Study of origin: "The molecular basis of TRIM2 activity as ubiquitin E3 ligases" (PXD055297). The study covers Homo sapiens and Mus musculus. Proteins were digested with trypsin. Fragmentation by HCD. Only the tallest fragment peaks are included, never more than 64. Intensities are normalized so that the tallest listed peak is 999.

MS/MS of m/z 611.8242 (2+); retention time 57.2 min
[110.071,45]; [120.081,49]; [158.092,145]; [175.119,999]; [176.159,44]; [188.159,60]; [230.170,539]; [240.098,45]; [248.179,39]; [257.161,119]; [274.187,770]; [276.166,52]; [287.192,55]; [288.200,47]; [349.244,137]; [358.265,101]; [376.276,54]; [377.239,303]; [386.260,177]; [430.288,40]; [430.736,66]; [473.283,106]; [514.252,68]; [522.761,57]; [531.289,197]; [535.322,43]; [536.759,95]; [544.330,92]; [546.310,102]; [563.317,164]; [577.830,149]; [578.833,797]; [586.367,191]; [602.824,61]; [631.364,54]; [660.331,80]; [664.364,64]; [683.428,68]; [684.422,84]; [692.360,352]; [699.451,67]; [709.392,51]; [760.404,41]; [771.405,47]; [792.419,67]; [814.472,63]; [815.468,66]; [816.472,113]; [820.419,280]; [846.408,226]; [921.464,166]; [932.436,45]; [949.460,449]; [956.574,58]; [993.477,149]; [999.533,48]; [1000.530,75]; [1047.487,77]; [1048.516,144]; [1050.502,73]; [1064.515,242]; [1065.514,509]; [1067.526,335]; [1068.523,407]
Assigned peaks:
120.08: immonium F
158.09: y1-NH3
175.12: y1
230.17: intact tag
257.16: y2-NH3
274.19: y2
349.24: a1
377.24: b1
531.29: y4
535.32: a2
563.32: b2
602.82: parent-H2O++
660.33: y5
664.36: a3
692.36: b3
792.42: a4
820.42: b4
846.41: y6
921.46: a5
932.44: b5-NH3
949.46: b5
Best candidate: (+229.16)-FWEQEVR (confidence 99%)
Molecular formula: C54[13C]4H84N13[15N]O15 | Backbone bonds with an ion: 6 of 6 | Neutral mass: 1221.634 Da